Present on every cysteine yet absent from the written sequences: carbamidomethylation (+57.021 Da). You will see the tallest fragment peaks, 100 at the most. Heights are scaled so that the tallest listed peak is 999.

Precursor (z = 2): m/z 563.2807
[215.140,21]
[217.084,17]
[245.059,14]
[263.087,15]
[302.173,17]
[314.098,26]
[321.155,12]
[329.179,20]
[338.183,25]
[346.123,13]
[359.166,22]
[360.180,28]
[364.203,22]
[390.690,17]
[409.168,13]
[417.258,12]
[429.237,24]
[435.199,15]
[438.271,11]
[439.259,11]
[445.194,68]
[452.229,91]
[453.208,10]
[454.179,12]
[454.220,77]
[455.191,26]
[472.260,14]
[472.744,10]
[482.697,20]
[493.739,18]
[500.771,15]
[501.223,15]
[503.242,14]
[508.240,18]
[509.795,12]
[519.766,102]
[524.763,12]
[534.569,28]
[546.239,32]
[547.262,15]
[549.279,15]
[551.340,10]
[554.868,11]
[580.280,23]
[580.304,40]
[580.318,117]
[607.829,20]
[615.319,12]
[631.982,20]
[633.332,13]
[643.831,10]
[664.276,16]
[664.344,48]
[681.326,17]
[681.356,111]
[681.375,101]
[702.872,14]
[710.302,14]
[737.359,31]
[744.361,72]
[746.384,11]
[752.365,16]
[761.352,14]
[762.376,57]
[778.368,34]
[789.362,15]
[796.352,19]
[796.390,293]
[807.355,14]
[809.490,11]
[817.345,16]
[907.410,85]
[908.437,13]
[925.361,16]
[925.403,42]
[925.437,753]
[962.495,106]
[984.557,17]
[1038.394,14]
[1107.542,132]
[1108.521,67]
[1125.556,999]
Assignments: {"y2": 338.183, "y3": 452.229, "y4": 580.318, "y5": 681.375, "y6": 796.390, "y7": 925.437, "y8^2": 519.766, "b4": 445.194, "b5": 546.239, "b8^2": 472.744, "y2-NH3": 321.155, "y3-NH3": 435.199, "y5-NH3": 664.344, "y7-H2O": 907.410, "y7-H2O^2": 454.220, "a3": 302.173, "parent": 1125.556, "DT internal": 217.084, "EDT internal": 346.123}
Peptide call: SLEDTKNRY
Match confidence: 0.99
Elemental formula: C47H76N14O18
Monoisotopic mass: 1124.5462 Da
Matched intensity: 65%
Backbone bonds with an ion: 8 of 8
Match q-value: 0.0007
Source protein: Keratin, type I cytoskeletal 9 (KRT9, P35527)
Location: 397-405
Precursor neutral mass: 1124.547 Da
Order taken from the database: none

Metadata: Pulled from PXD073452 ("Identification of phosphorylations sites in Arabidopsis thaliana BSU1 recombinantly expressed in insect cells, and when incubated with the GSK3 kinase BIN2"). Biological source: Arabidopsis thaliana. Digested with chymotrypsin.